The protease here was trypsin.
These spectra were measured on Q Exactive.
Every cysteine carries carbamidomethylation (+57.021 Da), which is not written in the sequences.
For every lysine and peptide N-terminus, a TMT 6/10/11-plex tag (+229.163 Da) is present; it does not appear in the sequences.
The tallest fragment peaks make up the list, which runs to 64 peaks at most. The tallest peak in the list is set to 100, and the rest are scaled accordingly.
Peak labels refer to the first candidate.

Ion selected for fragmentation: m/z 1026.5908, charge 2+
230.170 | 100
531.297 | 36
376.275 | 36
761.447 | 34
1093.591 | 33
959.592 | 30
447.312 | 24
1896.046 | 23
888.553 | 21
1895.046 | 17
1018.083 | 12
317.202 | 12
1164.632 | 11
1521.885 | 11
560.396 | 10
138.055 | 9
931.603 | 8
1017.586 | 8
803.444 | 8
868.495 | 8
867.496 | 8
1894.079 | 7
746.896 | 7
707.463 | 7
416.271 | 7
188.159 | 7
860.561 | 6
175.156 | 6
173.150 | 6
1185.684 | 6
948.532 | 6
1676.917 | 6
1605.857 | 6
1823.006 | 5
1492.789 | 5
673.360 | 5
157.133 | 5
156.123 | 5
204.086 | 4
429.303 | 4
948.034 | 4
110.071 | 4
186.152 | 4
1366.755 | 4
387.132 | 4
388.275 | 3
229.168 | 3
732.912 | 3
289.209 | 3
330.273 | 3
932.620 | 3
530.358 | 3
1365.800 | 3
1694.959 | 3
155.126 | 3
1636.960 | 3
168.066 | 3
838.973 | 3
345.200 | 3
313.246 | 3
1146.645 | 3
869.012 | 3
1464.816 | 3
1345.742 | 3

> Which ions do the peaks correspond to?
y1 +K = 376.275, y2 +A = 447.312, y3 +L = 560.396, y4 +F = 707.463, y5 +C = 867.496, y7 +PE = 1093.591, y8 +A = 1164.632, y9 +K = 1521.885, y9++ = 761.447, y11++ +VD = 868.495, b1 +S = 317.202, b2 +V = 416.271, b3 +D = 531.297, b4 +K = 888.553, b5 +A = 959.592, b7 +PE = 1185.684, b8++ +C = 673.360, b9 +F = 1492.789, b9++ = 746.896, b10 +L = 1605.857, b10++ = 803.444, b11 +A = 1676.917, y2-H2O = 429.303, a1 = 289.209, a2 = 388.275, a4 = 860.561, a5 = 931.603, p-H2O++ = 1017.586, p-NH3++ = 1018.083, PEC internal = 387.132, tag ion = 230.170

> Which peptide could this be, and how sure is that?
SVDKAPECFLAK
ID confidence: 99%
Alternative assignments: none in contention